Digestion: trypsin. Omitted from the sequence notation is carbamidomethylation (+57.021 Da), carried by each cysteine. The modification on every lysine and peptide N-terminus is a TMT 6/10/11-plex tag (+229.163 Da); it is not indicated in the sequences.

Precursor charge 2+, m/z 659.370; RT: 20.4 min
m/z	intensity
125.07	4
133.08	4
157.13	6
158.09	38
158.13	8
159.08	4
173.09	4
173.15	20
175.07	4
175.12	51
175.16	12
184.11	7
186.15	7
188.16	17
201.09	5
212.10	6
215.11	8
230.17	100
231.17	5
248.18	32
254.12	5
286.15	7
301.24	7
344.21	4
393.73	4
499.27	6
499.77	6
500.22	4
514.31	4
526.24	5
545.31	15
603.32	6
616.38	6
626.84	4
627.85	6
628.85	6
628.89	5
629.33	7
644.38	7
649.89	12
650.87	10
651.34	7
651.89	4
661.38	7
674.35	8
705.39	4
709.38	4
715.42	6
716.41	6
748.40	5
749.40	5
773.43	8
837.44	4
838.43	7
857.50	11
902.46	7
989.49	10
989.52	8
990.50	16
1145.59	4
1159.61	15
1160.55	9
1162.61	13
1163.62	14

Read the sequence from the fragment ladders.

Precursor (2+) at m/z 659.370: neutral mass 1316.725 Da.

y ladder (C-terminus first), start = water + proton (19.018):
y1 175.12: +156.10 = R
y(n) 603.32: +428.20 = a gap, left open
y(n) 674.35: +71.03 = A
y(n) 773.43: +99.08 = V
y(n) 902.46: +129.03 = E
y(n) 989.49: +87.03 = S
Last y ion to whole peptide (MH+): 328.24 = V with the terminal +229.16

b ions in order from the N-terminus, measured from a proton (1.007):
b(n) 545.31: +544.30 = possibly E + W, after taking off the terminal +229.16 (order not shown)
b(n) 644.38: +99.07 = V
b(n) 715.42: +71.04 = A
b(n) 857.50: +142.08 = perhaps A + A

b 857.50 plus y 175.12 differs from the neutral mass plus two protons by 286.12 = a gap, left open

Putting the steps together: VSEVA[142.08][286.12]R. This is not a full sequence.

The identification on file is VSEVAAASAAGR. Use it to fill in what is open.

AA accounts for the 142.08 gap (calc. 142.074).
SAAG accounts for the 286.12 gap (calc. 286.128).
Its calculated mass is 1316.725 Da, and the precursor gives 1316.725.

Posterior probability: 0.99
Ions assigned:
- 158.09: y1-NH3
- 175.12: y1
- 215.11: y2-NH3
- 230.17: cleaved tag
- 286.15: y3-NH3
- 301.24: a1
- 545.31: b3
- 603.32: y7
- 616.38: a4
- 644.38: b4
- 650.87: p-NH3++
- 674.35: y8
- 715.42: b5
- 773.43: y9
- 857.50: b7
- 902.46: y10
- 989.49: y11